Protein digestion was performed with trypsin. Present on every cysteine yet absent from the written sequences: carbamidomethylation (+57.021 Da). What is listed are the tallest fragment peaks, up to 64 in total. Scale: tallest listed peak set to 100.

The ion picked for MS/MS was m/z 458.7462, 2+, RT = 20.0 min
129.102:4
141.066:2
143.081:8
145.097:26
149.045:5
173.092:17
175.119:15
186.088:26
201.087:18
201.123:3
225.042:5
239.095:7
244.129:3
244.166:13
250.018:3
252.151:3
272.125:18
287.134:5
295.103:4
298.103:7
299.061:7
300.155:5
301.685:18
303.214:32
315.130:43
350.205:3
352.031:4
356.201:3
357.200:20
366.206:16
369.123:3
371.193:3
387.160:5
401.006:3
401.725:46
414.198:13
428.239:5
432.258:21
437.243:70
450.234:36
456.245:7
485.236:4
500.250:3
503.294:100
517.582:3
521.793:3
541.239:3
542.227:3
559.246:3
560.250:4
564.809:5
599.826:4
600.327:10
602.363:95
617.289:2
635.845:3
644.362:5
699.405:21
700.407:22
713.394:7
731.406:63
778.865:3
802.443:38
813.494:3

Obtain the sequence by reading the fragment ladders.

The precursor at m/z 458.7462 with charge 2+ has a neutral mass of 915.478 Da.

The y-ion series, read from the C-terminus, with a start of 19.018 (water plus a proton):
y1 175.119: +156.101 = R
y2 303.214: +128.095 = K
y3 432.258: +129.044 = E
y4 503.294: +71.036 = A
y5 602.363: +99.069 = V
y6 731.406: +129.043 = E
y7 802.443: +71.037 = A
Between the last y ion and the whole peptide (MH+): 114.04 = possibly N, or G + G

b series, N-terminal residue first, counted from a proton (1.007):
b2 186.088: +185.081 = a gap consistent with A + N, or G + Q
b3 315.130: +129.042 = E
b4 414.198: +99.068 = V
b5 485.236: +71.038 = A
Gap from the last b ion to MH+ - H2O: 413.24 = unidentified residues

Partial sequence: [114.04 Da]AEVAEKR.

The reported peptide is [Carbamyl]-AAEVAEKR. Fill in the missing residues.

[Carbamyl]-A weighs 114.043, for the gap of 114.04.
Peptide mass: 915.477 Da (calculated).

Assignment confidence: good
Fragment ions:
internal-AE-CO 173.092
y1+ 175.119
b2+ 186.088
internal-AE 201.087
y4++ 252.151
a3+ 287.134
internal-AEV 300.155
y5++ 301.685
y2+ 303.214
b3+ 315.130
y6-H2O++ 357.200
y6++ 366.206
internal-AEVA 371.193
y7++ 401.725
b4+ 414.198
y3+ 432.258
precursor-NH3++ 450.234
b5+ 485.236
y4+ 503.294
y5+ 602.363
y6-H2O+ 713.394
y6+ 731.406
y7+ 802.443